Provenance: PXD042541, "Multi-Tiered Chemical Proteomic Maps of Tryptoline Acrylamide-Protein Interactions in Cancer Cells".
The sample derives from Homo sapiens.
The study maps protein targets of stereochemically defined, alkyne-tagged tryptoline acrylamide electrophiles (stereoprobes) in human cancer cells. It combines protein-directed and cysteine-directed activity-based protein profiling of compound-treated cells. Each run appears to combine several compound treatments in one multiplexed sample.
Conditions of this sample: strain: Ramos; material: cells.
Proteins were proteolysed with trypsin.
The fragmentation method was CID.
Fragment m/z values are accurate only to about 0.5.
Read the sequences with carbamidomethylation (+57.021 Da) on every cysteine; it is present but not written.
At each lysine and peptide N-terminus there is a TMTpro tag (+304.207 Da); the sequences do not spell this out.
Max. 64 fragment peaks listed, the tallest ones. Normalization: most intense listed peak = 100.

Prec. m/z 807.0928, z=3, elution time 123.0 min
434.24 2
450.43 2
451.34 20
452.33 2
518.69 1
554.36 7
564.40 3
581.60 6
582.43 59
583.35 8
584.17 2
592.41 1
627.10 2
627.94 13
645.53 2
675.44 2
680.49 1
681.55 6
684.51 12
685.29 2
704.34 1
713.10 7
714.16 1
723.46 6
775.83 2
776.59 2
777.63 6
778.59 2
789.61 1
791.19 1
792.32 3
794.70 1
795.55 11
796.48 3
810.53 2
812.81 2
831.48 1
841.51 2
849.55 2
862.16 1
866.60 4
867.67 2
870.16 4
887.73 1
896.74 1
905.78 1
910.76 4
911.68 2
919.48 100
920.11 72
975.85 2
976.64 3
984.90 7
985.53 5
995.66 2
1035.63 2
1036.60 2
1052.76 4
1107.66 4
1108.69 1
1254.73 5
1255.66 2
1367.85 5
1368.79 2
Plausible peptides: {"EGTMSPEAFLGEANVMK": "99%"}
Chemical formula: C93[13C]14H173N21[15N]4O33S2
Intensity explained: 63%
Bond coverage: 11 of 16
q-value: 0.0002
Source protein: Tyrosine-protein kinase Blk (BLK, P51451)
Protein's organism: Homo sapiens
Observed mass: 2418.257 Da
Peak identities: y1 (451.34); y2 (582.43); y3 (681.55); y4 (795.55); y5 (866.60); y7 (1052.76); b4 (723.46); b7 (1036.60); b8 (1107.66); b8(2+) (554.36); b9 (1254.73); b9(2+) (627.94); b10 (1367.85); b10(2+) (684.51); b11(2+) (713.10); b14(2+) (870.16); b15(2+) (919.48); y7-NH3 (1035.63); y1 M+1 (452.33); y5 M+1 (867.67); b8 M+1 (1108.69); b9 M+1 (1255.66); b10 M+1 (1368.79)